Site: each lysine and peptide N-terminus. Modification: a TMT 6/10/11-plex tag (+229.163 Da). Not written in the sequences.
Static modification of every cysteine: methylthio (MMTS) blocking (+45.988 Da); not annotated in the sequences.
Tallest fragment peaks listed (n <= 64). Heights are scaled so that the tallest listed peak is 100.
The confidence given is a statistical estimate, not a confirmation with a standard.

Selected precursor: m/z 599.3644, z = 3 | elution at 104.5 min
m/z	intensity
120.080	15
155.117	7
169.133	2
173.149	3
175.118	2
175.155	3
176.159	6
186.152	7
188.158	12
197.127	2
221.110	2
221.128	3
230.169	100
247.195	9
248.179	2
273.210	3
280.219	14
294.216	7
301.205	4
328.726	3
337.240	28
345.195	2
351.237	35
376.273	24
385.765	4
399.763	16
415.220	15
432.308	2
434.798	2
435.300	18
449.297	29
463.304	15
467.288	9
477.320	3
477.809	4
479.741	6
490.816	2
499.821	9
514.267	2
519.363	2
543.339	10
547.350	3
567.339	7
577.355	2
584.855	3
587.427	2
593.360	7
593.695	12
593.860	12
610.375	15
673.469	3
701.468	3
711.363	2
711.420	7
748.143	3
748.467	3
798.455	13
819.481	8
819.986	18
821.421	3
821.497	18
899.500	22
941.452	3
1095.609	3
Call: KNPVTSTFSK [99%]
Mods: only the fixed ones; Theoretical neutral mass: 1795.0812 Da; Precursor error: -5.5 ppm; Bonds covered: 9 of 9; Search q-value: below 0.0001; Observed mass: 1795.071 Da
Peaks accounted for: [(120.080, "imm(F)"), (169.133, "internal PV-CO"), (197.127, "internal PV"), (230.169, "cleaved tag"), (294.216, "b1(2+)"), (351.237, "b2(2+)"), (376.273, "y1"), (399.763, "b3(2+)"), (449.297, "b4(2+)"), (463.304, "y2"), (490.816, "b5-H2O(2+)"), (499.821, "b5(2+)"), (543.339, "b6(2+)"), (584.855, "b7-H2O(2+)"), (587.427, "b1"), (593.360, "prec-H2O(3+)"), (593.695, "prec-NH3(3+)"), (593.860, "b7(2+)"), (610.375, "y3"), (673.469, "a2"), (701.468, "b2"), (711.420, "y4"), (798.455, "y5"), (899.500, "y6"), (1095.609, "y8")]

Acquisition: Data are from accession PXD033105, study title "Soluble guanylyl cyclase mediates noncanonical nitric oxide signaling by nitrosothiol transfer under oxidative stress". The study covers Mus musculus and Rattus norvegicus. enzyme=trypsin. The data come from Q Exactive HF.